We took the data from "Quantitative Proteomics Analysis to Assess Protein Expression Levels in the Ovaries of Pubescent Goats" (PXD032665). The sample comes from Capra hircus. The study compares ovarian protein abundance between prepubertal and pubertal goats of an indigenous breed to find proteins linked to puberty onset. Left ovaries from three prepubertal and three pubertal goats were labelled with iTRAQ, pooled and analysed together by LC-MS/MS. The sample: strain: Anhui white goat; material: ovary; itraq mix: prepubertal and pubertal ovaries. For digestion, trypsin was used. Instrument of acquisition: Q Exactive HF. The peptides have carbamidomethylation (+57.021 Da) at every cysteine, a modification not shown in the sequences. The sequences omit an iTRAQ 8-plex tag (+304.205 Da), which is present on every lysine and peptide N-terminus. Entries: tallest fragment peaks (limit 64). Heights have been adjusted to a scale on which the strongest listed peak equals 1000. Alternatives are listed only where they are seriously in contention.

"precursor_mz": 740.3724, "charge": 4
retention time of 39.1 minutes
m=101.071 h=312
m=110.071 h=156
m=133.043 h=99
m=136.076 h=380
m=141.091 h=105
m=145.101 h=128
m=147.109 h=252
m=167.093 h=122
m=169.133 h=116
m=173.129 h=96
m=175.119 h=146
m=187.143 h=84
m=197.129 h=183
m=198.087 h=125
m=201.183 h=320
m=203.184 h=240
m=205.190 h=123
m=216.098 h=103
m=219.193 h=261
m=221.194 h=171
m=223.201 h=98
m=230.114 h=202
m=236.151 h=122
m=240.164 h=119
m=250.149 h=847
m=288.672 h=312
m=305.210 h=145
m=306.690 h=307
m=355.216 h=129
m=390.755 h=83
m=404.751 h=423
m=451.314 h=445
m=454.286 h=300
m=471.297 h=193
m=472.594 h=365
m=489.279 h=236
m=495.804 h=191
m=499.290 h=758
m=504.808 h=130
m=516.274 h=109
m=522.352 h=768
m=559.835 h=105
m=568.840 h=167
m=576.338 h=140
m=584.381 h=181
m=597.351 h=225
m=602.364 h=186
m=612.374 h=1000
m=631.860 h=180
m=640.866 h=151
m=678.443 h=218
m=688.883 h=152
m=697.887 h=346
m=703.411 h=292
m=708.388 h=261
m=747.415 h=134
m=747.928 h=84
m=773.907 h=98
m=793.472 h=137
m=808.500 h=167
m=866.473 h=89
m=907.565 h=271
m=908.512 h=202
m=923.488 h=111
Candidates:
- RN(+0.98)EKYDMITDCGYTISQVR: very strong, 98%
Calculated monoisotopic mass: 2957.4837 Da
Share of listed intensity explained: 22%
Bond coverage: 9 of 18
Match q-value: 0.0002
Fragment assignments: imm. Q at 101.071 | imm. C(cam) at 133.043 | imm. Y at 136.076 | y1 at 175.119 | b2^2+ at 288.672 | intact tag at 305.210 | b6^3+ at 472.594 | y4 at 489.279 | b7^3+ at 516.274 | b2 at 576.338 | y5 at 602.364 | y6 at 703.411 | b6^2+ at 708.388 | b7^2+ at 773.907 | y7 at 866.473 | y8 at 923.488